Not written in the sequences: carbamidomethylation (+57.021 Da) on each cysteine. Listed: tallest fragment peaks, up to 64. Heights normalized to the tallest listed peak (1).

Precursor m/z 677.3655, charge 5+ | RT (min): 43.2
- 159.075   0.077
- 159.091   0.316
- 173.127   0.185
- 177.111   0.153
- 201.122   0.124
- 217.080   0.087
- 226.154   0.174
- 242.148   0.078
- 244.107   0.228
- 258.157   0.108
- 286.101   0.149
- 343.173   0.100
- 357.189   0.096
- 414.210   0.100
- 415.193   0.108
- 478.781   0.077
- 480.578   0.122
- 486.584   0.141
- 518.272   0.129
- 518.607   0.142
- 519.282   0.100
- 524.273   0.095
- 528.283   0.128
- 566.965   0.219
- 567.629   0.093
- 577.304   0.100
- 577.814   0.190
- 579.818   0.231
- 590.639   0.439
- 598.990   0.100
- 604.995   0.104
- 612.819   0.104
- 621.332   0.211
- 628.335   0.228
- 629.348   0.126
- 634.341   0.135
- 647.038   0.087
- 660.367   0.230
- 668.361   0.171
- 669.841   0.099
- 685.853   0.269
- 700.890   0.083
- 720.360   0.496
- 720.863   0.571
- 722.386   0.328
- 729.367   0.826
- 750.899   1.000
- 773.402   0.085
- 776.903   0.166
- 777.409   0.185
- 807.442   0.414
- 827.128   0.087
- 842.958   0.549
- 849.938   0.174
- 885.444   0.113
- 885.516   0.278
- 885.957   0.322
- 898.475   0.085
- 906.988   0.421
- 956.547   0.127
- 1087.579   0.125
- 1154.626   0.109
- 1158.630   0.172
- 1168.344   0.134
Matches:
1. GSKLFNHLSAVSESIQALGWVAMAPKPGPYVK [99%]
Monoisotopic mass: 3381.7908 Da
Mass error: +0.1 ppm
Explained intensity: 81%
Backbone bonds with an ion: 16 of 31
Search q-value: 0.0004
Observed mass: 3381.791 Da
Residues the ladder does not order: G1-A10, P25-K26, P27-K32
Peaks accounted for: y6 at 660.367; y8 at 885.516; y9 at 956.547; y9²⁺ at 478.781; y10 at 1087.579; y11 at 1158.630; y11²⁺ at 579.818; y12²⁺ at 629.348; y13²⁺ at 722.386; y14²⁺ at 750.899; y15²⁺ at 807.442; y16²⁺ at 842.958; y17²⁺ at 906.988; y17³⁺ at 604.995; b10²⁺ at 528.283; b11 at 1154.626; b11²⁺ at 577.814; b12²⁺ at 621.332; b13²⁺ at 685.853; b14²⁺ at 729.367; b14³⁺ at 486.584; b15³⁺ at 524.273; b16²⁺ at 849.938; b16³⁺ at 566.965; b17³⁺ at 590.639; b18³⁺ at 628.335; y17-NH3²⁺ at 898.475; b10-H2O²⁺ at 519.282; b12-NH3²⁺ at 612.819; b14-H2O²⁺ at 720.360; b14-NH3²⁺ at 720.863; b15-H2O²⁺ at 776.903; internal SA at 159.075; internal LS-CO at 173.127; internal LS at 201.122; internal SE at 217.080; internal PK at 226.154; internal IQ at 242.148; internal GW at 244.107; internal GWV at 343.173; internal LGW at 357.189; internal GWVA at 414.210; internal PGPY at 415.193; immonium W at 159.091; b15-H2O²⁺ M+1 at 777.409

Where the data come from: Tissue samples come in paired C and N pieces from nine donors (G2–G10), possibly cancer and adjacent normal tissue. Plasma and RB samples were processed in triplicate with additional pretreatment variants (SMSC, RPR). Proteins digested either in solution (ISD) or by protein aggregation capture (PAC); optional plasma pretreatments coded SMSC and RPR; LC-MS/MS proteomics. The proteins were cleaved with trypsin. Dissociation method: HCD.